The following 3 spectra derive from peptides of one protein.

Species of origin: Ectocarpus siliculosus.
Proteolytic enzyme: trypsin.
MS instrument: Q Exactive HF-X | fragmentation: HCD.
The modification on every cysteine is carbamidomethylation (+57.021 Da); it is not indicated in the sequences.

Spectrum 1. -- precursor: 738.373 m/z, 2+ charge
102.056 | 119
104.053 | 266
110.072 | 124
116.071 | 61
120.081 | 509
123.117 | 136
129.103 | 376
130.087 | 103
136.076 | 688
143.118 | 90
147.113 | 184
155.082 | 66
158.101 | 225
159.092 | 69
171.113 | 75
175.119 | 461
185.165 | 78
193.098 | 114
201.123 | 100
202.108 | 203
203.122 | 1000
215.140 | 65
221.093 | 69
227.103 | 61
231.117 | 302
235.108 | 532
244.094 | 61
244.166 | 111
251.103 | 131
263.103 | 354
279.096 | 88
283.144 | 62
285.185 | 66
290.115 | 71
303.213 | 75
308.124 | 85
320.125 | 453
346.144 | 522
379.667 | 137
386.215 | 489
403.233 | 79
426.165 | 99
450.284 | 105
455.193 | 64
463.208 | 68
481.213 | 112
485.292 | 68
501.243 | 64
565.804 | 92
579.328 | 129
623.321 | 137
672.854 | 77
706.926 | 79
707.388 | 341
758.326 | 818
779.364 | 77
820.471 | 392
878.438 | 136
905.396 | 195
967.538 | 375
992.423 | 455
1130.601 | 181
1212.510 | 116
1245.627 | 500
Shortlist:
1. MVDYFLQEFKR: 0.99
Identified fragments: y1 +R = 175.119; y2 +K = 303.213; y3 +F = 450.284; y4 +E = 579.328; y5 +Q = 707.388; y6 +L = 820.471; y7 +F = 967.538; y8 +Y = 1130.601; y8^2+ = 565.804; y9 +D = 1245.627; y9^2+ = 623.321; y10^2+ +V = 672.854; b2 +MV = 231.117; b3 +D = 346.144; a2 = 203.122; internal DY-CO = 251.103; internal DY = 279.096; internal DYF = 426.165; imm E = 102.056; imm M = 104.053; imm F = 120.081; imm Y = 136.076
Likely interfering peptide: DFGYSFPCDGPGR, 2+, precursor 737.81. Ions: b2 = 263.103; b3 = 320.125; y4 = 386.215; y5 = 501.243; y7 = 758.326; y8 = 905.396; y9 = 992.423; y11 = 1212.510

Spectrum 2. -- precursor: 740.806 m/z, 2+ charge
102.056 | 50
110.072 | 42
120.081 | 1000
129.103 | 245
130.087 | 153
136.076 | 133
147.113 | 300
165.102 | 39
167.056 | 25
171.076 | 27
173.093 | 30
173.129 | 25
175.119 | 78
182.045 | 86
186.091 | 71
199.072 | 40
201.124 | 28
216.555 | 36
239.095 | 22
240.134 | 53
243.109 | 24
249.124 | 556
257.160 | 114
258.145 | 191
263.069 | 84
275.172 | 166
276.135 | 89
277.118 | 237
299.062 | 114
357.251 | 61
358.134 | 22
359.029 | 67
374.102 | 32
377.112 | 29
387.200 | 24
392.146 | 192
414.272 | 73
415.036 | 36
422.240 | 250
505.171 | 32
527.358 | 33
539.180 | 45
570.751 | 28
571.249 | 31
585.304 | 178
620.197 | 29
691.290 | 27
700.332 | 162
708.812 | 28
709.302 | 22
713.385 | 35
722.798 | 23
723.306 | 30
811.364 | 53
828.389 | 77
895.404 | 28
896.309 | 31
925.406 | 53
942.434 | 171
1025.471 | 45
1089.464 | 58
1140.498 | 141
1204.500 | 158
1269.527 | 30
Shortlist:
1. FEDM[Oxidation]NQDYFQK: 0.99
Identified fragments: y1 +K = 147.113; y2 +Q = 275.172; y3 +F = 422.240; y4 +Y = 585.304; y5 +D = 700.332; y6 +Q = 828.389; y7 +N = 942.434; y8 +M[Oxidation] = 1089.464; y9 +D = 1204.500; b2 +FE = 277.118; b3 +D = 392.146; b4 +M[Oxidation] = 539.180; b7 +NQD = 896.309; y1-H2O = 129.103; y1-NH3 = 130.087; y2-H2O = 257.160; y2-NH3 = 258.145; y6-NH3 = 811.364; y7-NH3 = 925.406; y8-CH4SO = 1025.471; y9-CH4SO = 1140.498; a2 = 249.124; parent-CH4SO^2+ = 708.812; internal NQ = 243.109; internal DM[Oxidation] = 263.069; internal FQ = 276.135; internal NQD = 358.134; internal DM[Oxidation]N = 377.112; internal DM[Oxidation]NQ = 505.171; imm E = 102.056; imm F = 120.081; imm Y = 136.076

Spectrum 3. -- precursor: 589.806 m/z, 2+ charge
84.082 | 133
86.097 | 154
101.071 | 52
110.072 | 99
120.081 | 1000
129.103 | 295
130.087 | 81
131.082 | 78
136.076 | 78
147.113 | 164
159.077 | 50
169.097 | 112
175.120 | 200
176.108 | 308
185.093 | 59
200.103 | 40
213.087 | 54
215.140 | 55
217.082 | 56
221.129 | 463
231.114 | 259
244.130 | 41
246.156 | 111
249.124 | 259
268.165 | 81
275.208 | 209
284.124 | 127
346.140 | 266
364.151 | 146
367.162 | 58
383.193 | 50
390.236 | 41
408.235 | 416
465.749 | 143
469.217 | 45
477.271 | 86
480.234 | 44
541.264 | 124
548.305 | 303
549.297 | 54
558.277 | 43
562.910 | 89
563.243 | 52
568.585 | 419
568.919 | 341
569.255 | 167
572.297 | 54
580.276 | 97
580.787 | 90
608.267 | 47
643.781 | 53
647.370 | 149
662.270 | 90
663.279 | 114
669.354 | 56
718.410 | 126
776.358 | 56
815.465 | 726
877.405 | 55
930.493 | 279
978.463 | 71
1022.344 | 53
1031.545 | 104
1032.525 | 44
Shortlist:
1. FTDPAVASDKK: 0.99
Identified fragments: y1 +K = 147.113; y2 +K = 275.208; y3 +D = 390.236; y4 +S = 477.271; y5 +A = 548.305; y6 +V = 647.370; y7 +A = 718.410; y8 +P = 815.465; y8^2+ = 408.235; y9 +D = 930.493; y9^2+ = 465.749; y10 +T = 1031.545; b2 +FT = 249.124; b3 +D = 364.151; y1-H2O = 129.103; y1-NH3 = 130.087; b2-H2O = 231.114; b3-H2O = 346.140; a2 = 221.129; internal AS-CO = 131.082; internal AS = 159.077; internal PA = 169.097; internal DP-CO = 185.093; internal DP = 213.087; internal TD = 217.082; internal DK = 244.130; internal PAV = 268.165; internal DPA = 284.124; internal DPAV = 383.193; internal PAVASD = 541.264; imm K-NH3 = 84.082; imm F = 120.081

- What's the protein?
  Molecular chaperones HSP70/HSC70, HSP70 superfamily (HSP, D8LI58).

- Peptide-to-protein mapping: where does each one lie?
  FTDPAVASDKK (128-138), MVDYFLQEFKR (287-297), FEDMNQDYFQK (352-362).

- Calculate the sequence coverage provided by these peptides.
  Out of 711 residues, 33; that is 5%.